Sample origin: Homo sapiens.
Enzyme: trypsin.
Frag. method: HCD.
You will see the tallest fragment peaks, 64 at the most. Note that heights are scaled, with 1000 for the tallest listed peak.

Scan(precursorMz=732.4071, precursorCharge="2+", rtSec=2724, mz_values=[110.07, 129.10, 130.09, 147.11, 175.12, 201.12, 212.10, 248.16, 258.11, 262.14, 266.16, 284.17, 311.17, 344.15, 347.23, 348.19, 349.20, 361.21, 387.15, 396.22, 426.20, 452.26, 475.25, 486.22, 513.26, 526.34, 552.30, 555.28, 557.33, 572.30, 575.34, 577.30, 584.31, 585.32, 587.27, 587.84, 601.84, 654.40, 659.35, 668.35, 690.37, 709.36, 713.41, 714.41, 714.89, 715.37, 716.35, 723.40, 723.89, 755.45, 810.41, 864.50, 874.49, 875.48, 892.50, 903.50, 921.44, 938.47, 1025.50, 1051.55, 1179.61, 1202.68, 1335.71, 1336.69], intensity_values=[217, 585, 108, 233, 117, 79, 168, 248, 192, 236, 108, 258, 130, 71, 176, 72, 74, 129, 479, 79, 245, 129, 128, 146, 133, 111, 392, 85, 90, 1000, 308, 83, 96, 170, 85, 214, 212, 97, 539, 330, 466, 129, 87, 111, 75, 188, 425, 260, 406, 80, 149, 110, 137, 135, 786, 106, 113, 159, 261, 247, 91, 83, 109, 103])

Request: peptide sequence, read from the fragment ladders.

The precursor at m/z 732.4071, charge 2+, has a neutral mass of 1462.800 Da.

y series from the C-terminal end, starting value H2O + H+ (19.018):
y1 147.11: +128.09 = K
y2 262.14: +115.03 = D
y3 361.21: +99.07 = V
y4 475.25: +114.04 = N
y5 572.30: +97.05 = P
y6 709.36: +137.06 = H
y7 810.41: +101.05 = T
y8 938.47: +128.06 = Q
y9 1051.55: +113.08 = L/I
y10 1179.61: +128.06 = Q
y 1335.71: +156.10 = a mass that would fit R, or G + V
Remaining mass between the last y ion and MH+: 128.10 = K

The b ladder begins at 1.007 (a proton) and is read from the N-terminus:
b 526.34: +525.33 = an open gap
b 654.40: +128.06 = Q
b 755.45: +101.05 = T
b 892.50: +137.05 = H

Putting the steps together: K(156.10 Da)QLQTHPNVDK. This is not a full sequence. Any L could be I.

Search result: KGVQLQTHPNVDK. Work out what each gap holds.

GV accounts for the 156.10 gap (calc. 156.090).
Whole peptide: calculated 1462.789 Da, measured 1462.800.

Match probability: 99%
Labelled peaks: 147.11 -> y1 +K; 262.14 -> y2 +D; 361.21 -> y3 +V; 475.25 -> y4 +N; 572.30 -> y5 +P; 709.36 -> y6 +H; 810.41 -> y7 +T; 938.47 -> y8 +Q; 1051.55 -> y9 +L; 1179.61 -> y10 +Q; 1335.71 -> y12 +GV; 668.35 -> y12^2; 526.34 -> b5; 654.40 -> b6 +Q; 755.45 -> b7 +T; 892.50 -> b8 +H; 552.30 -> b10^2 +PN; 601.84 -> b11^2 +V; 659.35 -> b12^2 +D; 129.10 -> y1-18; 130.09 -> y1-17; 555.28 -> y5-17; 921.44 -> y8-17; 396.22 -> b4-17; 874.49 -> b8-18; 875.48 -> b8-17; 864.50 -> a8; 723.40 -> parent-18^2; 723.89 -> parent-17^2; 212.10 -> internal PN; 311.17 -> internal PNV; 426.20 -> internal PNVD; 110.07 -> Imm-H